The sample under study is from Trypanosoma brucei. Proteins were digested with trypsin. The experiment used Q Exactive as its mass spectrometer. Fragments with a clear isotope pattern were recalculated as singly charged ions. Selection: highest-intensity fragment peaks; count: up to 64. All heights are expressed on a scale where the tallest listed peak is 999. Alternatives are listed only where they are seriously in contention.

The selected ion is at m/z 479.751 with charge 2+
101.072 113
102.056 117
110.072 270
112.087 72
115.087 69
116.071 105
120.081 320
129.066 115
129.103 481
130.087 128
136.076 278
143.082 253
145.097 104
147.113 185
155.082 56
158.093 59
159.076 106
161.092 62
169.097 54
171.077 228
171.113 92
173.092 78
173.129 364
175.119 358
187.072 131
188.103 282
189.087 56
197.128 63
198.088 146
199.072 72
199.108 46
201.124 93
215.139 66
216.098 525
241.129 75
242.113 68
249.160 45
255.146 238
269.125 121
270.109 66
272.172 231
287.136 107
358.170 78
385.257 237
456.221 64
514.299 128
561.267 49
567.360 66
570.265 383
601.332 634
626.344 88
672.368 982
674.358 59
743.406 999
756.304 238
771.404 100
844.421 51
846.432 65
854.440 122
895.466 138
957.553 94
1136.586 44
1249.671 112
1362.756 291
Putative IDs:
#1 NTAASELPR, 99%
Chemical formula: C39H67N13O15
Share of listed intensity explained: 53%
Cleavages seen: 7 of 8
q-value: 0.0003
Protein's organism: Trypanosoma brucei
Precursor neutral mass: 957.487 Da
Order taken from the database: N1-T2
Fragment assignments:
743.406,y7+
672.368,y6+
601.332,y5+
216.098,b2+
175.119,y1+
188.103,a2+
143.082,internal-AA
255.146,y2-NH3+
385.257,y3+
272.172,y2+
198.088,b2-H2O+
514.299,y4+
269.125,b3-H2O+
102.056,E immonium
287.136,b3+
159.076,internal-AS
145.097,internal-TA-CO
358.170,b4+
173.092,internal-TA
199.072,b2-NH3+
112.087,R-NH3 immonium
115.087,internal-AA-CO
270.109,b3-NH3+
158.093,y1-NH3+
155.082,internal-TA-H2O